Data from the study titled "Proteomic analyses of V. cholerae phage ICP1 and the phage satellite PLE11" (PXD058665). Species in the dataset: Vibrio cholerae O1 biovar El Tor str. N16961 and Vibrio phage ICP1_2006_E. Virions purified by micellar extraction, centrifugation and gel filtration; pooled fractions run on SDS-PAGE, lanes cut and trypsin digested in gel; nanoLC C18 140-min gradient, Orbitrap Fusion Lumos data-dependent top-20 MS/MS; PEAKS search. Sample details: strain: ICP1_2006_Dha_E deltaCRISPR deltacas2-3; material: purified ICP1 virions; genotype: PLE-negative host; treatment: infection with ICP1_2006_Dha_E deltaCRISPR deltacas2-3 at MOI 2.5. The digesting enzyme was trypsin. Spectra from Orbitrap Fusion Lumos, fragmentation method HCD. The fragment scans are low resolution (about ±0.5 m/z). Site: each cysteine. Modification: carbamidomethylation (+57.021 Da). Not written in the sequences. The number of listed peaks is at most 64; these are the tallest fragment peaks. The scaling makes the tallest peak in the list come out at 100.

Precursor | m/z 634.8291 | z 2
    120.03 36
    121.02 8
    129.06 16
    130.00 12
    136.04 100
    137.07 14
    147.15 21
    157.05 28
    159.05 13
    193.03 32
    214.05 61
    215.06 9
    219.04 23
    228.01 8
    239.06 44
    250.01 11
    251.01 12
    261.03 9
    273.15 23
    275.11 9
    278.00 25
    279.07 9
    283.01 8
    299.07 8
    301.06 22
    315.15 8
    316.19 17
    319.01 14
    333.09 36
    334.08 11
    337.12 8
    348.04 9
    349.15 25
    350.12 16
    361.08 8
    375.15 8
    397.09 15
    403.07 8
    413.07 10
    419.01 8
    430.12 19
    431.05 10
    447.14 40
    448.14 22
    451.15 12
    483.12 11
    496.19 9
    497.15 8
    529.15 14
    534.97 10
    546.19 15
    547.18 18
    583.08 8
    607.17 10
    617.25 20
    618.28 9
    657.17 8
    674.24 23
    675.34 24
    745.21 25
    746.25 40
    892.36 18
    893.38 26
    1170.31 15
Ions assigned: 147.15 y(1) +K, 333.09 y(2) +W, 447.14 y(3) +N, 546.19 y(4) +V, 617.25 y(5) +A, 674.24 y(6) +G, 745.21 y(7) +A, 892.36 y(8) +F, 157.05 b(2) +VG, 214.05 b(3) +G, 315.15 y(2)-18, 430.12 y(3)-17, 529.15 y(4)-17, 657.17 y(6)-17, 349.15 a(4), 496.19 a(5), 129.06 a(2) or y(1)-18, 120.03 immonium F, 136.04 immonium Y, 159.05 immonium W, 618.28 y(5) iso1
Possible peptides:
- VGGYFAGAVNWK | 99%
Molecular formula: C61H85N15O15
Backbone bonds with an ion: 10 of 11
Stretches of unproven order: V1-G2